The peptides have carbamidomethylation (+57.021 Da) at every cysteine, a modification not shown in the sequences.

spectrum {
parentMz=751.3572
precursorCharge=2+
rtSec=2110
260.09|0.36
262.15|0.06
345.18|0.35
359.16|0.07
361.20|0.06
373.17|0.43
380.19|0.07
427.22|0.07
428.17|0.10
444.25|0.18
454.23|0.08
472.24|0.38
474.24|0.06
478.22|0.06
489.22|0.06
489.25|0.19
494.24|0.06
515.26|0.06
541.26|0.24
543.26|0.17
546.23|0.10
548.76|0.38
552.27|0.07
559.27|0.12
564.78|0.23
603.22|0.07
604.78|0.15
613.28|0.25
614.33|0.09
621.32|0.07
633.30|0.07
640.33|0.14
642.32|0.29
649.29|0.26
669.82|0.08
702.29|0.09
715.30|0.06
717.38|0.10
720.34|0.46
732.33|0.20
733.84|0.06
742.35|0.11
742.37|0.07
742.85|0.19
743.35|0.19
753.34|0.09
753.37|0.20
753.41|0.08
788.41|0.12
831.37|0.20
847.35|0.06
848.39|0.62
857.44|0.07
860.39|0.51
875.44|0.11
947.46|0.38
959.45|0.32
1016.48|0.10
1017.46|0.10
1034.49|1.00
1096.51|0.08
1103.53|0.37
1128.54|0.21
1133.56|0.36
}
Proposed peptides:
1. YLEHVQNEGQER (99%)
Modified residues: none | Theoretical neutral mass: 1500.6957 Da | Precursor mass error: +2.7 ppm | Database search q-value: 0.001 | Neutral mass: 1500.700 Da | Peptide ends: one end was not made by the enzyme | Residues the ladder does not order: N7-E8, G9-R12
Fragment matches:
m/z 860.39: y7
m/z 548.76: y9^2+
m/z 959.45: y8
m/z 642.32: b5
m/z 613.28: y10^2+
m/z 732.33: y6
m/z 743.35: precursor-17^2+ isotope
m/z 742.85: precursor-17^2+
m/z 489.25: y4
m/z 543.26: b4
m/z 604.78: y10-17^2+
m/z 742.35: precursor-18^2+
m/z 614.33: a5
m/z 669.82: y11^2+
m/z 1096.51: y9
m/z 715.30: y6-17
m/z 515.26: a4

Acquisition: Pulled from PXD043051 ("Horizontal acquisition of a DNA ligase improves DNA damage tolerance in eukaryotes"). Source organism: Adineta vaga. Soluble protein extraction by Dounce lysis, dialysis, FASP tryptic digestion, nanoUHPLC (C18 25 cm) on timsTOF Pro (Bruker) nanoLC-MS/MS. The sample: material: whole animal soluble protein extract. Protease for the digest: trypsin. The instrument used was timsTOF Pro.